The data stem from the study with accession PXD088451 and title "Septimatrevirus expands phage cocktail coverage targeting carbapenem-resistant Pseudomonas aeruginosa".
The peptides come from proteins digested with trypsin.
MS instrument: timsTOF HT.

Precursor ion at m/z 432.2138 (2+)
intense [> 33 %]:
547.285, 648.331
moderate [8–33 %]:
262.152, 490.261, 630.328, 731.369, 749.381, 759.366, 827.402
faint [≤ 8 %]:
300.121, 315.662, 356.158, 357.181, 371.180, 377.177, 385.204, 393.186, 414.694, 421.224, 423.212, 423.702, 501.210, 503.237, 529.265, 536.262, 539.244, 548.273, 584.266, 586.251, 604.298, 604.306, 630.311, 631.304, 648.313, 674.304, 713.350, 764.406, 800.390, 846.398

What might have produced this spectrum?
{"NTTGLDSR": "99%"}

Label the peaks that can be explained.
648.331 [y6]; 547.285 [y5]; 262.152 [y2]; 490.261 [y4]; 731.369 [y7-H2O]; 749.381 [y7]; 630.328 [y6-H2O]; 377.177 [y3]; 423.702 [p-NH3++]; 423.212 [p-H2O++]; 356.158 [b4-H2O]; 315.662 [y6-H2O++]; 584.266 [b6-H2O]; 529.265 [y5-H2O]; 300.121 [b3-NH3]; 631.304 [y6-NH3]